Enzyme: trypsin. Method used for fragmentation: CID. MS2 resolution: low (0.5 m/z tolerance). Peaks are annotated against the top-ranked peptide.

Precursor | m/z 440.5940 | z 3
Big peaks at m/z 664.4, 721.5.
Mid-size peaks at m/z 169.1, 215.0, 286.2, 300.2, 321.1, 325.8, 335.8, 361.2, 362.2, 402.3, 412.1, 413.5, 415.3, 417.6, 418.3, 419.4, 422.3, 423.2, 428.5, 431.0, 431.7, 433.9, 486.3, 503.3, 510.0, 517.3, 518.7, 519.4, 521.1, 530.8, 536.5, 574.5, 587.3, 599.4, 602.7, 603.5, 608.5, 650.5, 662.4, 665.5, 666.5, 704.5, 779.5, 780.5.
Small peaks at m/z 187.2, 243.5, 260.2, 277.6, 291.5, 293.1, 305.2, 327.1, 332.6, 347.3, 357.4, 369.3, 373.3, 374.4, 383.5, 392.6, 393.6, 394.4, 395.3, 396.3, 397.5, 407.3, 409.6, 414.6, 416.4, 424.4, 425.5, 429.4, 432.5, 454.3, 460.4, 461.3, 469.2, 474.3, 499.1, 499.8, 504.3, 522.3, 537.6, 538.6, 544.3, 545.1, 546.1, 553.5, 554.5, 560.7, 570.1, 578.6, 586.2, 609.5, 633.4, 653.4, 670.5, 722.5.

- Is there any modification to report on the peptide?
  The answer is no.

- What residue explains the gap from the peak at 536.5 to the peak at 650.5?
  Between the peaks lies a gap of 114.0, matching asparagine (N), for which the residue mass is 114.0.

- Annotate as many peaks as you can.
  721.5 -> y6; 486.3 -> b5; 650.5 -> y5; 300.2 -> b6^2; 587.3 -> b11^2 or y11-H2O^2; 519.4 -> y4-NH3; 361.2 -> y6^2; 599.4 -> b6; 530.8 -> b10^2; 335.8 -> b7^2; 536.5 -> y4; 722.5 -> y6 M+1; 373.3 -> y3; 670.5 -> b7; 260.2 -> y2

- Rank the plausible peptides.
  KATQGLANYILK, probability 99%

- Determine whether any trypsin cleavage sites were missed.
  1 left uncut: after K1.

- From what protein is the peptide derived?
  Phosphoglucomutase (SAMN02745229_04039, A0A1M6G7G0, Butyrivibrio fibrisolvens), residues 68 to 79.

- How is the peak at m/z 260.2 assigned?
  The signal at m/z 260.2 is annotated y2: the last 2 residues (LK), charge 1+.

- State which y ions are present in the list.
  y2, y3, y4, y5 and y6.